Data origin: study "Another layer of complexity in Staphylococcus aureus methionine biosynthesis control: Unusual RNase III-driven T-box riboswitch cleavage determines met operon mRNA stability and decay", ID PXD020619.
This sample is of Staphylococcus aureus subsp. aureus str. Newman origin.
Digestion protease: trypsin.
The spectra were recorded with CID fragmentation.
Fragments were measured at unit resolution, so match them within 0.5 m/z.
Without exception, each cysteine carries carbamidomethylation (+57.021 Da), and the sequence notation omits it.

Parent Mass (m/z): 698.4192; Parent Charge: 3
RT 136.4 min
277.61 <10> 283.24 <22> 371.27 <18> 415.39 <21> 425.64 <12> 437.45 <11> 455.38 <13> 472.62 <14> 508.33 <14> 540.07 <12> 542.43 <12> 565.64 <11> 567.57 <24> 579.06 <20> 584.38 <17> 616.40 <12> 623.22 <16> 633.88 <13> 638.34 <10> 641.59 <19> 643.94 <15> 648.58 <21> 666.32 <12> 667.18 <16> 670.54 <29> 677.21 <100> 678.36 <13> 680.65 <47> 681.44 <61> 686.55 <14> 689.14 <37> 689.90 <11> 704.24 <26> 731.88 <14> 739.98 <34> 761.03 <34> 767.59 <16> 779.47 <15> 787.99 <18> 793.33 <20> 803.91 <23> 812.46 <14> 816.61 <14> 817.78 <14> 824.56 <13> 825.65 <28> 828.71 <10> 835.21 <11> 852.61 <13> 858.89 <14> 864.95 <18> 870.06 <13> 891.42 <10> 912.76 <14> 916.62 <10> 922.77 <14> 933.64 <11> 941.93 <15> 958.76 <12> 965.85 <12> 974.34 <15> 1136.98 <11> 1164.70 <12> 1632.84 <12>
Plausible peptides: unassigned
Neutral mass: 2092.236 Da